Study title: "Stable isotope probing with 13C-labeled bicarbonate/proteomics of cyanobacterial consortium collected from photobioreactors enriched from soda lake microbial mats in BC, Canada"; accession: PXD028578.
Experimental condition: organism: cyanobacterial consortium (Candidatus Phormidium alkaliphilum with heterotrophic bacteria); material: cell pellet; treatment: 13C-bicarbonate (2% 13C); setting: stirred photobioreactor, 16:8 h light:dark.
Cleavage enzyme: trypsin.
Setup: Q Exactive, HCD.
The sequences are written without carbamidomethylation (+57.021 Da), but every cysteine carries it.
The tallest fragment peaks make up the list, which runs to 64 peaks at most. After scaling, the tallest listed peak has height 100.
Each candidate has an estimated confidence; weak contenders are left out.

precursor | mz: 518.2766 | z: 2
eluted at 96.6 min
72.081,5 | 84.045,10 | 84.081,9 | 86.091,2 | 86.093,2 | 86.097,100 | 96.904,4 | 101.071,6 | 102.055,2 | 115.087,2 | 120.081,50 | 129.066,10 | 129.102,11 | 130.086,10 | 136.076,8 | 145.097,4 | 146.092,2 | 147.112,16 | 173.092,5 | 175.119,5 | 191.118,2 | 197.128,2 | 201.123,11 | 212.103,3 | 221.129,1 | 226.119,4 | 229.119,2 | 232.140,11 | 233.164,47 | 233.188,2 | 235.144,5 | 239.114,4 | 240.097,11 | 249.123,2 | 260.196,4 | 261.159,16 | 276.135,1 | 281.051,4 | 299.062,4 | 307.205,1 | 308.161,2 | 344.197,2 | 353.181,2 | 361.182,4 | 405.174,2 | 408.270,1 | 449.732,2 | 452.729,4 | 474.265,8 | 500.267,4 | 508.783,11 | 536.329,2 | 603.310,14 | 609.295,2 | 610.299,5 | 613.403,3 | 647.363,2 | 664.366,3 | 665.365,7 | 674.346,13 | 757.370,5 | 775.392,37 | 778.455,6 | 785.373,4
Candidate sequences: no reliable match
Observed mass: 1034.539 Da